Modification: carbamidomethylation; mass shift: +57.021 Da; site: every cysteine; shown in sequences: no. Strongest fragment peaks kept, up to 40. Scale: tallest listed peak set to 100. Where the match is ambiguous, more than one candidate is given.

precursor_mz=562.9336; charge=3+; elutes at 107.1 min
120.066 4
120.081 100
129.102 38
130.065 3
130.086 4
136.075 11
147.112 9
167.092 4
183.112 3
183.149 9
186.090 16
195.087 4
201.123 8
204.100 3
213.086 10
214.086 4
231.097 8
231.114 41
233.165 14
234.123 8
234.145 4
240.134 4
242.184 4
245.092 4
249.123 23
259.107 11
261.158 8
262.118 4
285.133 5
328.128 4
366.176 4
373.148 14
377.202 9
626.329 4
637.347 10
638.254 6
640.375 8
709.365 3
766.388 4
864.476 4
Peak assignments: y1 = 120.066, y3 = 377.202, y5 = 637.347, y2-H2O = 231.097, b2-H2O = 259.107, b3-H2O = 373.148, a2 = 249.123, int FL-CO = 233.165, int FN-CO = 234.123, int LK = 242.184, int FL = 261.158, int FN = 262.118, int HF = 285.133, int VEH = 366.176, imm F = 120.081
Proposed peptide: EFNFM[Oxidation]VEHFLKET
ID confidence: 0.90
Calculated monoisotopic mass: 1685.7759 Da | Error: +1.8 ppm | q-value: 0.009 | Taxon: Mytilus edulis

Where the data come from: The sample derives from Mytilus edulis. Enzymatic digestion was performed using trypsin. The mass spectrometer was Q Exactive.